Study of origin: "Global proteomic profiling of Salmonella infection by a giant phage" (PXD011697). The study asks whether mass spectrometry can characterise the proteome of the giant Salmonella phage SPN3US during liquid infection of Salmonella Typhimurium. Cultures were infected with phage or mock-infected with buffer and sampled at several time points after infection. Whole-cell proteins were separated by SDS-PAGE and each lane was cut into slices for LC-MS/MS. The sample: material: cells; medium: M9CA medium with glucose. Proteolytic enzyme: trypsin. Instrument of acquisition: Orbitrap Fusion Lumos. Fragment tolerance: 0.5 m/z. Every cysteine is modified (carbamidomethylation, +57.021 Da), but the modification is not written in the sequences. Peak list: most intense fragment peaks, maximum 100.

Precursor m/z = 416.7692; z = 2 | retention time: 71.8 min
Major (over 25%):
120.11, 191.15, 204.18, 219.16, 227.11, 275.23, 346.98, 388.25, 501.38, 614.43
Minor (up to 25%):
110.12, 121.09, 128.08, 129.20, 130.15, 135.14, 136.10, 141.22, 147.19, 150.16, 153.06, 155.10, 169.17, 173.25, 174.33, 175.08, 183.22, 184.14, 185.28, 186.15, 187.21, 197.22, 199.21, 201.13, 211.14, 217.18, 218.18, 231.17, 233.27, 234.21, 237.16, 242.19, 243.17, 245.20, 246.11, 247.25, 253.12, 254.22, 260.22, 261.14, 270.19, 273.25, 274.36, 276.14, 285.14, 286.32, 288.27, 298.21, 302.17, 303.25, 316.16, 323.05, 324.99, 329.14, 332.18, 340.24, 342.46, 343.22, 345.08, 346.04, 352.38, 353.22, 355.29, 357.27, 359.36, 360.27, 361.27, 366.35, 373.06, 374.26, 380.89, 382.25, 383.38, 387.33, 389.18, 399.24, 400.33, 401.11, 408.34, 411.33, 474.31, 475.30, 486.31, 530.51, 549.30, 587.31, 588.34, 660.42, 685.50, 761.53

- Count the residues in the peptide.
  Its length is 8 residues.

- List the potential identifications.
  AFLLLAGK
Probability correct: 0.99

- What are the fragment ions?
  120.11 = imm(F), 147.19 = y1, 187.21 = y2-NH3, 191.15 = a2, 201.13 = b2-H2O, 204.18 = y2, 219.16 = b2, 275.23 = y3, 332.18 = b3, 388.25 = y4, 389.18 = y4 13C, 501.38 = y5, 614.43 = y6, 761.53 = y7